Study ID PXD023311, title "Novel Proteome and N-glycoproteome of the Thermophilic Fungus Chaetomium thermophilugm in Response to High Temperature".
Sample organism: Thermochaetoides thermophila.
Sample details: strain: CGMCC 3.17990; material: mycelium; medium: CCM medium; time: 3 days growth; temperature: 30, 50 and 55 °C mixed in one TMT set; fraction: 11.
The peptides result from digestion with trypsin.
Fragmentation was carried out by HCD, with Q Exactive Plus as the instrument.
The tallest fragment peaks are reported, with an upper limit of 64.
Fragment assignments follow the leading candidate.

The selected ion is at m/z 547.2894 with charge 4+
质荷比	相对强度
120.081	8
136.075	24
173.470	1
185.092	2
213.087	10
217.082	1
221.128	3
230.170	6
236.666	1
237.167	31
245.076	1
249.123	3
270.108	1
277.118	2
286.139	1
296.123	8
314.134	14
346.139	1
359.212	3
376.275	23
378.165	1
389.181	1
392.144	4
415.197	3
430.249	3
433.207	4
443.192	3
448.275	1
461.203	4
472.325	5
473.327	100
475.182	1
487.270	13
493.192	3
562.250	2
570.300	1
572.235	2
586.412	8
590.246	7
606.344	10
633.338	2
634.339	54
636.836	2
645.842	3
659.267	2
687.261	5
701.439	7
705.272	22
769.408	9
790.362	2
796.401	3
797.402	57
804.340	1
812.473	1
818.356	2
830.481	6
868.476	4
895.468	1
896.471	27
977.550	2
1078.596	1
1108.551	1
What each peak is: 376.275: y_1 +K[TMT6plex], 473.327: y_2 +P, 237.167: y_2++, 586.412: y_3 +L, 701.439: y_4 +D, 830.481: y_5 +E, 977.550: y_6 +F, 1078.596: y_7 +T, 645.842: y_9++ +PD, 359.212: b_1 +[TMT6plex]-E, 430.249: b_2 +A, 487.270: b_3 +G, 634.339: b_4 +F, 797.402: b_5 +Y, 896.471: b_6 +V, 1108.551: b_8 +PD, 812.473: y_5-H2O, 636.836: y_9-H2O++, 606.344: a_4, 769.408: a_5, 868.476: a_6, 185.092: int PD-CO, 213.087: int PD, 217.082: int DT, 221.128: int TF-CO, 245.076: int ED, 249.123: int TF, 277.118: int FE, 296.123: int PDT-H2O, 314.134: int PDT, 378.165: int TFE, 392.144: int FED, 461.203: int PDTF, 493.192: int DTFE, 590.246: int PDTFE, 705.272: int PDTFED, 120.081: imm(F), 136.075: imm(Y), 230.170: whole tag
Top hit: [TMT6plex]-EAGFYVPDTFEDLPK[TMT6plex]
Conf.: near certain, 99%
Other contenders: none in contention
Modifications: a TMT 6/10/11-plex tag on the N-terminus and a TMT 6/10/11-plex tag on K15
Formula: C97[13C]8H154N18[15N]2O30
Theoretical neutral mass: 2185.1349 Da
Error: -2.9 ppm
Matched intensity: 91%
Bond coverage: 13 of 14
Taxon: Chaetomium thermophilum